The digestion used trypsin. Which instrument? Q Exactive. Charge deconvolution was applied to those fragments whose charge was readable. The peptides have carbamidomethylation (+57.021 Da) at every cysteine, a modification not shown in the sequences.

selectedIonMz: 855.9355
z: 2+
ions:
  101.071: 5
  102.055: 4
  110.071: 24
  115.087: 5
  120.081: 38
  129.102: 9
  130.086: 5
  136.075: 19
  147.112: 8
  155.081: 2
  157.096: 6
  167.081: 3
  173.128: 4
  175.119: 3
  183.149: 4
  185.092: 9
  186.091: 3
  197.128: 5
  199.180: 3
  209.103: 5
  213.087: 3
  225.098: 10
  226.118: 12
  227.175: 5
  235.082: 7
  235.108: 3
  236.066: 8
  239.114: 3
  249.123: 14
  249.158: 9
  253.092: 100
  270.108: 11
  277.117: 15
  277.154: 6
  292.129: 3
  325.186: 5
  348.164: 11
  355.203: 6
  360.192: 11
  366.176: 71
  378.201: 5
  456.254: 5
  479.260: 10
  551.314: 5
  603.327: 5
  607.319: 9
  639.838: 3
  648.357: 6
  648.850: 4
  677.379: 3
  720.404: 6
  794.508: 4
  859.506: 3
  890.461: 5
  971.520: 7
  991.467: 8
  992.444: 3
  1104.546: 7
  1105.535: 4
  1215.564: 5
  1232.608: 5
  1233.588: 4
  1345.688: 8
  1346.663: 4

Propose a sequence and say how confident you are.
DHLLQLMQEFTHAK (confidence 99%)

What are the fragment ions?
[(101.071, "immonium Q"), (102.055, "immonium E"), (110.071, "immonium H"), (120.081, "immonium F"), (129.102, "y1-H2O"), (130.086, "y1-NH3"), (147.112, "y1"), (199.180, "int(LL-CO)"), (209.103, "int(HA)"), (225.098, "a2"), (227.175, "int(LL)"), (235.082, "b2-H2O"), (239.114, "int(TH)"), (249.123, "int(FT)"), (253.092, "b2"), (277.117, "int(EF)"), (348.164, "b3-H2O"), (366.176, "b3"), (456.254, "y4"), (479.260, "b4"), (603.327, "y5"), (607.319, "b5"), (720.404, "b6"), (991.467, "y8"), (1104.546, "y9"), (1232.608, "y10"), (1345.688, "y11")]

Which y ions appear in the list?
y1, y4, y5, y8, y9, y10 and y11.

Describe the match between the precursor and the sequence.
The error is +0.3 ppm relative to the theoretical m/z of 855.9352.

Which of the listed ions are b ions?
b2, b3, b4, b5 and b6.